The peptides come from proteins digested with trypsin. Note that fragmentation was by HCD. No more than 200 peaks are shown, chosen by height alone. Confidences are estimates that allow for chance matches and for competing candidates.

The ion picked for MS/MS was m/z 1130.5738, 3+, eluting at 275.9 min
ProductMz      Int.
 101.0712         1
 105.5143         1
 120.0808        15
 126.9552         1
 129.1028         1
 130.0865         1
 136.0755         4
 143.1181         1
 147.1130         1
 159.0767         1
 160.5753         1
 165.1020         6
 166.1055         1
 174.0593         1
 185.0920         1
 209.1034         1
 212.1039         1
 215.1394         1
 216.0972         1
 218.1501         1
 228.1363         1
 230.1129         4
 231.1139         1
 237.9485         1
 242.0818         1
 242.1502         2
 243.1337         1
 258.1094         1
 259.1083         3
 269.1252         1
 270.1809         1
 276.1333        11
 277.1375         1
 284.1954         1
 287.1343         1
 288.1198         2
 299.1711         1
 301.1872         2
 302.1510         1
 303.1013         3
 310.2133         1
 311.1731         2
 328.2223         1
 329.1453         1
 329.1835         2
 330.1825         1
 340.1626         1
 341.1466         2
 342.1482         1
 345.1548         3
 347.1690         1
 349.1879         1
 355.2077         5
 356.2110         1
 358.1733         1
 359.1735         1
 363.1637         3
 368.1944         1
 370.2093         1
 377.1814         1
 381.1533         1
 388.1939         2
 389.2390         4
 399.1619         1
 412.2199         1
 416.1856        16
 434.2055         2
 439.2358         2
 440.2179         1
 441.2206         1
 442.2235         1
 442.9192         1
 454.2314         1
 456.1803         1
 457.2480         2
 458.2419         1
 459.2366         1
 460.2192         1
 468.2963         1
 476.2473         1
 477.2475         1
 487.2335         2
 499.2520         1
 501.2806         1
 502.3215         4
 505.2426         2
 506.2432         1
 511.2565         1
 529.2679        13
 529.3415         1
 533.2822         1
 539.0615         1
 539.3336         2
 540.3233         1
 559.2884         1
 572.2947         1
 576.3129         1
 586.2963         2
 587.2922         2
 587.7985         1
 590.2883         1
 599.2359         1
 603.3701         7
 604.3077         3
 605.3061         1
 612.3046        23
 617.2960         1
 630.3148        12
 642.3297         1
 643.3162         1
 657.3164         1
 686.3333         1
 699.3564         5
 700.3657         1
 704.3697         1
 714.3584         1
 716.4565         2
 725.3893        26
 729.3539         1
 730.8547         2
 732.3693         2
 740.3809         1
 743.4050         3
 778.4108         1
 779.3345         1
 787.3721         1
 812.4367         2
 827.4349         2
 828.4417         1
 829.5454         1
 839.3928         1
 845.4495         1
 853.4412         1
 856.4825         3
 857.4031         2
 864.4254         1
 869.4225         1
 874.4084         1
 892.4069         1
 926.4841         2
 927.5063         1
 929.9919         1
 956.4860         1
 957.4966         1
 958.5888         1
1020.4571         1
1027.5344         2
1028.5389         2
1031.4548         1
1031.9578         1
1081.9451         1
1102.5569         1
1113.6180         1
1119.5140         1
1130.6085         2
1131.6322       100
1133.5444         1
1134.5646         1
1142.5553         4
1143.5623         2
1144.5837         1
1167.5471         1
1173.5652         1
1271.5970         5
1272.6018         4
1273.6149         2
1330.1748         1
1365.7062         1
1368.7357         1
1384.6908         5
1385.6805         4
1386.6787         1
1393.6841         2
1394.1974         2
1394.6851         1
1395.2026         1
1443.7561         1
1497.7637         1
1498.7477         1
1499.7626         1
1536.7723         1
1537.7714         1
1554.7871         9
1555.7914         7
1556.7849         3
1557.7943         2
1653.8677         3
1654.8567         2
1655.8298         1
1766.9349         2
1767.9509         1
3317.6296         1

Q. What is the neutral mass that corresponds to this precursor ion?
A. 3388.700 Da, calculated as (m/z − 1.00728) × 3.

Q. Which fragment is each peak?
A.
147.11 → y1
218.15 → y2
355.21 → y3
468.30 → y4
539.33 → y5
699.36 → y6
812.44 → y7
926.48 → y8
1027.53 → y9
1142.56 → y10
1271.60 → y11
1384.69 → y12
1497.76 → y13
1554.79 → y14
1653.87 → y15
827.43 → y15(2+)
1766.93 → y16
1144.58 → y21(2+)
1393.68 → y26(2+)
276.13 → b2
363.16 → b3
434.21 → b4
505.24 → b5
604.31 → b6
732.37 → b8
845.45 → b9
1102.56 → b11
1173.57 → b12
129.10 → y1-H2O
130.09 → y1-NH3
740.38 → y13-H2O(2+)
1536.77 → y14-H2O
1537.77 → y14-NH3
259.11 → b2-NH3
345.15 → b3-H2O
416.19 → b4-H2O
487.23 → b5-H2O
586.30 → b6-H2O
587.29 → b6-NH3
643.32 → b7-H2O
714.36 → b8-H2O
956.49 → b10-NH3
477.25 → a5
576.31 → a6
704.37 → a8
159.08 → internal-SA
209.10 → internal-HA
212.10 → internal-SAA-H2O
215.14 → internal-LE-CO
216.10 → internal-QS
230.11 → internal-SAA
242.15 → internal-LQ
243.13 → internal-LE
258.11 → internal-QE
269.13 → internal-QSA-H2O
270.18 → internal-LVG
284.20 → internal-GLL
287.13 → internal-QSA
288.12 → internal-EAS
299.17 → internal-AAVG
311.17 → internal-TNL-H2O
329.15 → internal-QEA
329.18 → internal-TNL
358.17 → internal-QSAA
370.21 → internal-GALQ
458.24 → internal-LC[Carbamidomethyl]AI
101.07 → imm Q
120.08 → imm F
136.08 → imm Y
231.11 → internal-SAA iso1
277.14 → b2 iso1
356.21 → y3 iso1
506.24 → b5 iso1
605.31 → b6 iso1
700.37 → y6 iso1
957.50 → b10-NH3 iso1
1028.54 → y9 iso1
1143.56 → y10 iso1
1272.60 → y11 iso1
1273.61 → y11 iso2
1394.20 → y26(2+) iso1
1555.79 → y14 iso1
1556.78 → y14 iso2
1557.79 → y14 iso3
1767.95 → y16 iso1

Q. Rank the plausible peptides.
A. FQSAAVGALQEASEAYLVGLLEDTNLC[Carbamidomethyl]AIHAK
Conf.: 99%

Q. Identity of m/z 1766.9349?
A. That's y16 at m/z 1766.9349, in other words the last 16 residues (LVGLLEDTNLCAIHAK), charge 1+.

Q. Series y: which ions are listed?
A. y1, y2, y3, y4, y5, y6, y7, y8, y9, y10, y11, y12, y13, y14, y15, y16, y21 and y26.